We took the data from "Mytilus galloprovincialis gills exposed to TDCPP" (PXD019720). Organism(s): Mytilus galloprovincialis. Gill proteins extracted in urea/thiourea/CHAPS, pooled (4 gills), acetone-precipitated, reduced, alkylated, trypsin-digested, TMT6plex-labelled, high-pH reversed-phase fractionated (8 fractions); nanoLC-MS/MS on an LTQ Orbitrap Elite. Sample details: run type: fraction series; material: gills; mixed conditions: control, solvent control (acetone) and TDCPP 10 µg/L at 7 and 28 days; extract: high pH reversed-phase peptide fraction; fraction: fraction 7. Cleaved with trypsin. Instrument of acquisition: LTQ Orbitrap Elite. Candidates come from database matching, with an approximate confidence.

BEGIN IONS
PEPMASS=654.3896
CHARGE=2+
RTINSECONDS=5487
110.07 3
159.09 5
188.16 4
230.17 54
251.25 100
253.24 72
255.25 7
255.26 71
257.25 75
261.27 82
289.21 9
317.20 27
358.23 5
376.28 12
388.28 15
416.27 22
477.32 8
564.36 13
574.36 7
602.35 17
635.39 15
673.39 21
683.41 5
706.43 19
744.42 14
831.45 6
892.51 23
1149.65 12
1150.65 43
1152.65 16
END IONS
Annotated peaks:
* 376.28 = y1
* 477.32 = y2
* 564.36 = y3
* 635.39 = y4
* 706.43 = y5
* 892.51 = y6
* 317.20 = b1
* 416.27 = b2
* 602.35 = b3
* 673.39 = b4
* 744.42 = b5
* 831.45 = b6
* 289.21 = a1
* 388.28 = a2
* 574.36 = a3
* 159.09 = Imm-W
* 230.17 = tag ion
Possible identities:
  [TMT6plex]-SVWAASTK[TMT6plex] (confidence 99%)
Share of listed intensity explained: 37% | Protein match: non-specific serine/threonine protein kinase (MGAL_10B009719, A0A8B6DTD9) | Position in protein: 348-355 | Taxon: Mytilus galloprovincialis | Observed mass: 1306.765 Da | Order taken from the database: none